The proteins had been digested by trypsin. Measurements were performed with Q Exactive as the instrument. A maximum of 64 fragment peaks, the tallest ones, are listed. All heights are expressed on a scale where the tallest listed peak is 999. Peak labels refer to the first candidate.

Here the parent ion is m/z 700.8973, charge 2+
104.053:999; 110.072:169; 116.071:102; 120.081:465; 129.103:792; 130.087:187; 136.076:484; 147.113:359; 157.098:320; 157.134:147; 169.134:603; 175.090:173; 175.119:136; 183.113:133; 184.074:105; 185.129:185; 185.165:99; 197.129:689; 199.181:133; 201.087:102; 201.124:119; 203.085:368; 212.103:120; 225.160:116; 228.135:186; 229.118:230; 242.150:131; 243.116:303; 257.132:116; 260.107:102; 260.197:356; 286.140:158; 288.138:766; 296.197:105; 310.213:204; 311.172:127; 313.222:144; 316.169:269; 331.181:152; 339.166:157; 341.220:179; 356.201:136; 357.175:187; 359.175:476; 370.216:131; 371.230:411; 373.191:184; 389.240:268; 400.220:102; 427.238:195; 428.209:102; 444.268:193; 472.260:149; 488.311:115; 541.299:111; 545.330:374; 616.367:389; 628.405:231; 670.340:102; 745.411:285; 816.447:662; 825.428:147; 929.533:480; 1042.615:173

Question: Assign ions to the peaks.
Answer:
147.11,y1
260.20,y2
389.24,y3
488.31,y4
545.33,y5
616.37,y6
745.41,y7
816.45,y8
929.53,y9
1042.62,y10
157.10,b2
288.14,b3
359.18,b4
472.26,b5
130.09,y1-17
371.23,y3-18
129.10,a2
331.18,a4
444.27,a5
157.13,internal-AL-28
175.09,internal-MA-28
185.13,internal-AL
201.09,internal-AE
201.12,internal-VE-28
203.09,internal-MA
228.14,internal-AGV
229.12,internal-VE
286.14,internal-GVE
316.17,internal-MAL
357.18,internal-EAGV
104.05,imm M

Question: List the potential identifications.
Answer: GVMALLAEAGVELK
Probability: 99%